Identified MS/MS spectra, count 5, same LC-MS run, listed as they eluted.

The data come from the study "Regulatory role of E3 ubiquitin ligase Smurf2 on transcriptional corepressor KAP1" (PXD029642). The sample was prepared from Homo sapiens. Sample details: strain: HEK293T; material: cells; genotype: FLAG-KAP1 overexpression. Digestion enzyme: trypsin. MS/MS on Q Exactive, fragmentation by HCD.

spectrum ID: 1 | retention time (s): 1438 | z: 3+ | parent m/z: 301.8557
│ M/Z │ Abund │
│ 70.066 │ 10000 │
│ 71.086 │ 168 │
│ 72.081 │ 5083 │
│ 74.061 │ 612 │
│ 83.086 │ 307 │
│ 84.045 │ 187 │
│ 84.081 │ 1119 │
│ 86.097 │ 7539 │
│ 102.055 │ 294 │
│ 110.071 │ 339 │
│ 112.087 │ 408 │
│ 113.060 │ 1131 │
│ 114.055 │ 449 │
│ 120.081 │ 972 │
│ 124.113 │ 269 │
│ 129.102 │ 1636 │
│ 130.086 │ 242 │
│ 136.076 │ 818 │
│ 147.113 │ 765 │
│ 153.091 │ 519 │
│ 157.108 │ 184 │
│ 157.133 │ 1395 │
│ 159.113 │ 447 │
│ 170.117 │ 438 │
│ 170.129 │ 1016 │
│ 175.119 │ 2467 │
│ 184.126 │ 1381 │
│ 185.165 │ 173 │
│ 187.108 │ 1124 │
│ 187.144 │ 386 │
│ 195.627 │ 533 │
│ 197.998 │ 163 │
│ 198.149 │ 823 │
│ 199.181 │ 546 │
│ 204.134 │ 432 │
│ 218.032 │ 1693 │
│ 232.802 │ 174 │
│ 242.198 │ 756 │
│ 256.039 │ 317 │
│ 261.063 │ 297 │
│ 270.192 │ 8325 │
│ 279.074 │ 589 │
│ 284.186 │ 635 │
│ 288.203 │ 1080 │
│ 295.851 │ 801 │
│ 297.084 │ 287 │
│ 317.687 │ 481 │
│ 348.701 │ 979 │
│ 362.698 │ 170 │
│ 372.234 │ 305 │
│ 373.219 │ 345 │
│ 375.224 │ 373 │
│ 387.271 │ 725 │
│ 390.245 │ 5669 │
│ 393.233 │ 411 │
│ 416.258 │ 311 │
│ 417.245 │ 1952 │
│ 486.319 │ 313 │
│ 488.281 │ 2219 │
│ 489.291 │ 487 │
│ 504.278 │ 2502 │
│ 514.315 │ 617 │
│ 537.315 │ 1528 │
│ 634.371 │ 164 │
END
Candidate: RLPFSKR
Confidence in the match: 0.90
Formula: C41H70N14O9 | Mass error: +0.3 ppm | Precursor neutral mass: 902.545 Da | Order taken from the database: R1-L2, S5-K6
Assignments:
70.066 → imm. P
270.192 → b2+
86.097 → imm. L/I
390.245 → y3+
175.119 → y1+
537.315 → y4+
184.126 → b3++
84.081 → imm. K-NH3
120.081 → imm. F
295.851 → prec-H2O+++
242.198 → a2+
514.315 → b4+
195.627 → y3++
317.687 → y5++
112.087 → imm. R-NH3
373.219 → y3-NH3+
486.319 → a4+
372.234 → y3-H2O+
157.108 → y1-H2O+
634.371 → y5+

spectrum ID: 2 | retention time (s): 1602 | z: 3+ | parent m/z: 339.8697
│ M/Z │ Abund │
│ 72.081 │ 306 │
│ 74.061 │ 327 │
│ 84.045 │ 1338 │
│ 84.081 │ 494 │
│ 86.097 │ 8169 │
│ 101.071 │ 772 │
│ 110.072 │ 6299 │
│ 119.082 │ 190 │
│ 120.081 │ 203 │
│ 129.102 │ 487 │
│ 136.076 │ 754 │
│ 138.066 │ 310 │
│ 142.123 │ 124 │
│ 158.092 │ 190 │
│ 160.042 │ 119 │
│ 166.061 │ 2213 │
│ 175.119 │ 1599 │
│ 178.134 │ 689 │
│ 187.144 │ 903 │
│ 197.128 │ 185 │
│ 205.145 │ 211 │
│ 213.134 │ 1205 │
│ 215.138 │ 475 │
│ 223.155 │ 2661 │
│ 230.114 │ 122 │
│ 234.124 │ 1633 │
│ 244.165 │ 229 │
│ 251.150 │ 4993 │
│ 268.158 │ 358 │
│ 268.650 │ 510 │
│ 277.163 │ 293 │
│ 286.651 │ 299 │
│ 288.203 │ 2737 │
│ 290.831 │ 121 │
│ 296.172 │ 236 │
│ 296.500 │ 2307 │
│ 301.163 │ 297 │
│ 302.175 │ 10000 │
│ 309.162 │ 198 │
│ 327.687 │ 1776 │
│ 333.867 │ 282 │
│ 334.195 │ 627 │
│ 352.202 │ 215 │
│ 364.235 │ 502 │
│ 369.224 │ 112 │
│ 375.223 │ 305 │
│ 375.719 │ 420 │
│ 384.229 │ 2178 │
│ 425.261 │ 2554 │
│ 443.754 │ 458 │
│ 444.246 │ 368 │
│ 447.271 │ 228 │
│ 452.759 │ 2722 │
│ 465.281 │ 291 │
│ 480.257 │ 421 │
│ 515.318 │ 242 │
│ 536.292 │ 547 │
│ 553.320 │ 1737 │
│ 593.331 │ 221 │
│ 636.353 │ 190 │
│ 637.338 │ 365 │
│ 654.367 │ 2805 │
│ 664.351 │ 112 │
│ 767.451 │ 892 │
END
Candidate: LHLTQHLR
Confidence in the match: 0.99
Formula: C45H76N16O11 | Mass error: -0.7 ppm | Precursor neutral mass: 1016.587 Da | Order taken from the database: none
Assignments:
302.175 → y7+++
86.097 → imm. L/I
110.072 → imm. H
251.150 → b2+
654.367 → y5+
288.203 → y2+
452.759 → y7++
223.155 → a2+
425.261 → y3+
384.229 → y6++
327.687 → y5++
553.320 → y4+
175.119 → y1+
84.045 → imm. Q-NH3
213.134 → y3++
187.144 → int LT-CO
767.451 → y6+
101.071 → imm. Q
334.195 → prec-NH3+++
536.292 → y4-NH3+
268.650 → y4-NH3++
364.235 → b3+
215.138 → int LT
443.754 → y7-H2O++
480.257 → int HLTQ
375.719 → y6-NH3++
444.246 → y7-NH3++
637.338 → y5-NH3+
74.061 → imm. T
375.223 → y6-H2O++
277.163 → y4++
465.281 → b4+
333.867 → prec-H2O+++
447.271 → b4-H2O+
158.092 → y1-NH3+
636.353 → y5-H2O+
197.128 → int LT-H2O
230.114 → int TQ

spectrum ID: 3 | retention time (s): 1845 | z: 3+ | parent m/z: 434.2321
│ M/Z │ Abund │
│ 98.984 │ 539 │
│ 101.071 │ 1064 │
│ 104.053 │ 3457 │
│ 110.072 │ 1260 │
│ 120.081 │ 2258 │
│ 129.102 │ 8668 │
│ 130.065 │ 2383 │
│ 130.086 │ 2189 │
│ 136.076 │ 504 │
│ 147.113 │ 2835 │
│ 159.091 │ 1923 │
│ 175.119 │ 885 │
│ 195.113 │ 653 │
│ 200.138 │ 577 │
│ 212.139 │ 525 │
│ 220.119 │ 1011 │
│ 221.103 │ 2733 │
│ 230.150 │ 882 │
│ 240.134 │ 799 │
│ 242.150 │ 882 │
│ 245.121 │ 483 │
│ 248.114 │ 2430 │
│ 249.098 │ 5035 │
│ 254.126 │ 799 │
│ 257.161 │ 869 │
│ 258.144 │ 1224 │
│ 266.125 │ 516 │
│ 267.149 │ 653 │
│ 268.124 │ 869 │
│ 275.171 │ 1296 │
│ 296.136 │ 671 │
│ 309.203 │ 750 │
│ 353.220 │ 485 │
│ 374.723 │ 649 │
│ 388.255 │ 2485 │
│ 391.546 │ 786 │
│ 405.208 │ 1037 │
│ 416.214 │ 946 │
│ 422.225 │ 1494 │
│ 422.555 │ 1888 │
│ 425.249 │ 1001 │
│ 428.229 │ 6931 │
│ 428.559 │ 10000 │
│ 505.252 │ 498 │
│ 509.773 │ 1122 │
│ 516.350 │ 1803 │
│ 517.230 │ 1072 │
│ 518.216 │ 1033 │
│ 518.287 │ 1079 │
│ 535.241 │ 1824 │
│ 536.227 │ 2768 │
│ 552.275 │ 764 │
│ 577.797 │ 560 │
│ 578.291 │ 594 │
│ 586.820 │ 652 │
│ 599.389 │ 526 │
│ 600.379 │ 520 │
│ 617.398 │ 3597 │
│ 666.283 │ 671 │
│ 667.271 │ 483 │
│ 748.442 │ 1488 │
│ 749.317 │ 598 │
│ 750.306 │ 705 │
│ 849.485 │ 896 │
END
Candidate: QHWTMTKIQK
Confidence in the match: 0.99
Formula: C58H93N17O15S | Mass error: -1.0 ppm | Precursor neutral mass: 1299.674 Da | Order taken from the database: none
Assignments:
428.559 → prec-NH3+++
129.102 → y1-H2O+
428.229 → prec-H2O+++
249.098 → b2-NH3+
617.398 → y5+
104.053 → imm. M
147.113 → y1+
536.227 → b4-NH3+
388.255 → y3+
248.114 → b2-H2O+
130.086 → y1-NH3+
159.091 → imm. W
535.241 → b4-H2O+
516.350 → y4+
748.442 → y6+
275.171 → y2+
110.072 → imm. H
258.144 → y2-NH3+
509.773 → y8-NH3++
518.287 → y8++
101.071 → a1+
425.249 → y7++
849.485 → y7+
242.150 → int IQ
230.150 → int TK
257.161 → y2-H2O+
268.124 → b4-H2O++
391.546 → y9+++
309.203 → y5++
666.283 → b5-H2O+
586.820 → y9++
374.723 → y6++
577.797 → b9++
599.389 → y5-H2O+
212.139 → int TK-H2O
266.125 → b2+
505.252 → b8-NH3++
667.271 → b5-NH3+

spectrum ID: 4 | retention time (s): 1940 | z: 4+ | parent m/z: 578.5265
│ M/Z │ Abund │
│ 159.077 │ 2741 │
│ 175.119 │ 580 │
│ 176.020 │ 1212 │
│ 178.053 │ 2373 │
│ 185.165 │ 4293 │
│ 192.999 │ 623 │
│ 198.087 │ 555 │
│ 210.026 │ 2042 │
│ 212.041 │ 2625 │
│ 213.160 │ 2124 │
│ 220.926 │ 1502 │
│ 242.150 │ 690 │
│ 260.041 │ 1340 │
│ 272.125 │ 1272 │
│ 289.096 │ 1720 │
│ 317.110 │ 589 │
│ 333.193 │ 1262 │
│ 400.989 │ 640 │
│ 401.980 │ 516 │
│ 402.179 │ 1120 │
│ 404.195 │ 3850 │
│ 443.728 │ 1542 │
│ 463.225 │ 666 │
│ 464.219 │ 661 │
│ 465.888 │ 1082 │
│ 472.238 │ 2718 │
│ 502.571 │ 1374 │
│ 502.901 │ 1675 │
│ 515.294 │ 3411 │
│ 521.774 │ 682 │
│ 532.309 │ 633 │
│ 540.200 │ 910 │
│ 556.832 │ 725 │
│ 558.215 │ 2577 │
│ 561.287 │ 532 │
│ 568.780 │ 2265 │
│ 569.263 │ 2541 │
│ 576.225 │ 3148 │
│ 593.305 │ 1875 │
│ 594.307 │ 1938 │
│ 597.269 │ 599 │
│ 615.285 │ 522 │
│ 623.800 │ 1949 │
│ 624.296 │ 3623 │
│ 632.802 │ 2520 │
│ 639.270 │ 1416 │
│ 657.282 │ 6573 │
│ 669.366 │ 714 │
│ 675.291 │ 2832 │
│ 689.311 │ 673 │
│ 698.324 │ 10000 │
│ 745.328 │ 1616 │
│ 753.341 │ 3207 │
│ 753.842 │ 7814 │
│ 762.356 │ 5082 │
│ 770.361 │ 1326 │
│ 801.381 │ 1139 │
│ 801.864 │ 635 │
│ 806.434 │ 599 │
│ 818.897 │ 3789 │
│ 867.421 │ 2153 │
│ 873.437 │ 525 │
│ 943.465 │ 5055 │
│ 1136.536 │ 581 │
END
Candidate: TGTGGSDVLQMQNSEHHGQSIK
Confidence in the match: 0.90
Formula: C93H151N31O36S | Mass error: +4.8 ppm | Precursor neutral mass: 2310.077 Da | Order taken from the database: T1-G2, T3-D7, N13-E15, G18-K22
Assignments:
698.324 → y12++
753.842 → y13-NH3++
657.282 → b8-H2O+
762.356 → y13++
185.165 → int VL-CO
818.897 → y14++
624.296 → y11-NH3++
753.341 → y13-H2O++
576.225 → b7+
675.291 → b8+
159.077 → b2+
558.215 → b7-H2O+
632.802 → y11++
568.780 → y10++
213.160 → int VL
623.800 → y11-H2O++
770.361 → b9-H2O+
465.888 → y12+++
669.366 → y6+
242.150 → int LQ
689.311 → y12-H2O++
532.309 → y5+
806.434 → y7+
317.110 → int GGSD
1136.536 → y10+

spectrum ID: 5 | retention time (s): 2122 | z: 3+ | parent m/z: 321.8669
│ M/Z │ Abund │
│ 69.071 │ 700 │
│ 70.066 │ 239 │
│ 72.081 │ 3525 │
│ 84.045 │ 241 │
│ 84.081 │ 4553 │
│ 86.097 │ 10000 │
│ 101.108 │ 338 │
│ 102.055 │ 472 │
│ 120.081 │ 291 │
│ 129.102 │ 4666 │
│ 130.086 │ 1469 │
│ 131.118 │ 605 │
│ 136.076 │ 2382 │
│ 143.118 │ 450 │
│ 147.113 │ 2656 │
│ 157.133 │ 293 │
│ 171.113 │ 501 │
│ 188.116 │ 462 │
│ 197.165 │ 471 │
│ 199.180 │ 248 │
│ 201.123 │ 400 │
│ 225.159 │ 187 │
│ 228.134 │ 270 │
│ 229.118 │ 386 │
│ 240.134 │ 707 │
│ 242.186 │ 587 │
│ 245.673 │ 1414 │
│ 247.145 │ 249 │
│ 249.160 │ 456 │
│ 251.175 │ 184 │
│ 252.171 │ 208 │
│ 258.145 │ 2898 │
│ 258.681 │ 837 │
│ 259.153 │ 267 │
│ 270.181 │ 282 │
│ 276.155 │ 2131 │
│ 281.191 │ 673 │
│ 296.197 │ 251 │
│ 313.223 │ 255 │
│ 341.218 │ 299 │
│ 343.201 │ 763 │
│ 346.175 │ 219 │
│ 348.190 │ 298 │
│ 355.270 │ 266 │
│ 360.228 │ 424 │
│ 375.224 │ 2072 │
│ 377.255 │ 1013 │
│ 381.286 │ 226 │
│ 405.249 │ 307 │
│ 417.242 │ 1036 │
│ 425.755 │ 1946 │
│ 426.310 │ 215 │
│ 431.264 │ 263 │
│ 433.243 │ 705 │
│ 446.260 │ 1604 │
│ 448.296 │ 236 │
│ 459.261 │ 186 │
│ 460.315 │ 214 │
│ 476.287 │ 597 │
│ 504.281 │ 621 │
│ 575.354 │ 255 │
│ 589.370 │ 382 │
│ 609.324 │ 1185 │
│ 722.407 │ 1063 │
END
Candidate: IKLYAVEK
Confidence in the match: 0.99
Formula: C46H78N10O12 | Mass error: -1.2 ppm | Precursor neutral mass: 962.579 Da | Order taken from the database: none
Assignments:
86.097 → imm. L/I
129.102 → y1-H2O+
84.081 → imm. K-NH3
72.081 → imm. V
258.145 → y2-H2O+
147.113 → y1+
136.076 → imm. Y
276.155 → y2+
375.224 → y3+
425.755 → y7++
446.260 → y4+
130.086 → y1-NH3+
609.324 → y5+
722.407 → y6+
417.242 → y7-NH3++
476.287 → int KLYA
242.186 → b2+
171.113 → int AV
102.055 → imm. E
188.116 → y3++
143.118 → int AV-CO
201.123 → int VE-CO
229.118 → int VE
589.370 → b5+
101.108 → imm. K
405.249 → int KLY
348.190 → int LYA
355.270 → b3+
84.045 → imm. E-H2O
225.159 → b2-NH3+